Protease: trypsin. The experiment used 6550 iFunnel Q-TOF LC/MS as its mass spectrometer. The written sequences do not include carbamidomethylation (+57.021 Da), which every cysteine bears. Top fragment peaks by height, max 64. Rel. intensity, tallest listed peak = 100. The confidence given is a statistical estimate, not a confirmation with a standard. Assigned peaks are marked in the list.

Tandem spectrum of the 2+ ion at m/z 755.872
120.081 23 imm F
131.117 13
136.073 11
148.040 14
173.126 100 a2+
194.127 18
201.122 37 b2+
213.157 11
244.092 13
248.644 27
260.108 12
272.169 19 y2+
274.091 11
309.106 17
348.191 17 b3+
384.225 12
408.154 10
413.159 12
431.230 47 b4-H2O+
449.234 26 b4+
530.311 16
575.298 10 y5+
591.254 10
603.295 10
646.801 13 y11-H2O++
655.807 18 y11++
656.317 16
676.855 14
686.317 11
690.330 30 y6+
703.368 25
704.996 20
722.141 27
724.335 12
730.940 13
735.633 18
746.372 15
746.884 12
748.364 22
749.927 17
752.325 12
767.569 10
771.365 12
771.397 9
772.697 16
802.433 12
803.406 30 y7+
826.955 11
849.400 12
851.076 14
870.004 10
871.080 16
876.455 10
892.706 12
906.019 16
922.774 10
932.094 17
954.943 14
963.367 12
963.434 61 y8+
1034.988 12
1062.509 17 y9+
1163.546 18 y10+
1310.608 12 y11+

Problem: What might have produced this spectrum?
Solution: SIFTVCLDATMPR (near certain)

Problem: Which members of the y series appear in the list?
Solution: y2, y5, y6, y7, y8, y9, y10 and y11.

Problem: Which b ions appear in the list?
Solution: b2, b3 and b4.

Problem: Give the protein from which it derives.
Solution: Carnitine O-acetyltransferase (CRAT, P43155), residues 282 to 294.